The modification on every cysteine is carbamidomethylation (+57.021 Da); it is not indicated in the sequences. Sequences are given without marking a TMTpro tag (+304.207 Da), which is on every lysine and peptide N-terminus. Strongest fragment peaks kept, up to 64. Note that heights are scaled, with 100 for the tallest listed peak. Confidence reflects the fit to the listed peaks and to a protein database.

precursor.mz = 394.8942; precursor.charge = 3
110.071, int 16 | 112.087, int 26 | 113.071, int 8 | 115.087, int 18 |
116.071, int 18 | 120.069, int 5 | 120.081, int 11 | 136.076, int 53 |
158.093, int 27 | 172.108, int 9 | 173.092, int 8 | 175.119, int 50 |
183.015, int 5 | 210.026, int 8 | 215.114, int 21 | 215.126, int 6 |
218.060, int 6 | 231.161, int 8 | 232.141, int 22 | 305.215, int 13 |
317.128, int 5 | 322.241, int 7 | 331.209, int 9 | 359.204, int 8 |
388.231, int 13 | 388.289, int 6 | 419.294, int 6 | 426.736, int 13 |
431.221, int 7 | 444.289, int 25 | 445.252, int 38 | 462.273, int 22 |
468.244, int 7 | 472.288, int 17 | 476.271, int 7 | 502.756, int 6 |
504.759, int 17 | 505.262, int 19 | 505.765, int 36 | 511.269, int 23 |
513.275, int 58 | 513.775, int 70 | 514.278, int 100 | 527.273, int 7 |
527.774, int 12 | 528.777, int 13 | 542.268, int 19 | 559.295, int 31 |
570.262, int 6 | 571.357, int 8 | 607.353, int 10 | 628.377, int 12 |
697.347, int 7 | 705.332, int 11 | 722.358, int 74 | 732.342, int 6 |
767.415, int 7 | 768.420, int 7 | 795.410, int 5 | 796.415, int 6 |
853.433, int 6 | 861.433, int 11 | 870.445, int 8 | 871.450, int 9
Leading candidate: RYNGGVGR (confident)
Formula: C44[13C]7H84N16[15N]2O14
Theoretical neutral mass: 1181.6590 Da
Bonds covered: 7 of 7
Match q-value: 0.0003
Species: Mus musculus
Neutral mass: 1181.661 Da
Peak labels: [(112.09, "imm. R-NH3"), (136.08, "imm. Y"), (158.09, "y1-NH3+"), (175.12, "y1+"), (215.11, "y2-NH3+"), (231.16, "b1++"), (232.14, "y2+"), (305.22, "intact tag"), (331.21, "y3+"), (388.23, "y4+"), (426.74, "b5++"), (445.25, "y5+"), (476.27, "b6++"), (542.27, "y6-NH3+"), (559.30, "y6+"), (607.35, "b2-NH3+"), (705.33, "y7-NH3+"), (722.36, "y7+")]

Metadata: Organisms in this study: Acyrthosiphon pisum and Mus musculus. Recorded for this sample: material: tissue membrane protein fraction (pooled TMT mix of six tissues); tmt channels: kidney, heart, brain, liver, brown adipose tissue, white adipose tissue (2 replicates each), tissue mixture; extract: SDC-ACE enriched de-palmitoylated peptides; method: TMTpro labelling, high pH RP fractionation, Orbitrap Exploris 480, HCD; fraction: high pH fraction 05. Proteins were subjected to digestion with trypsin. The method of fragmentation was HCD.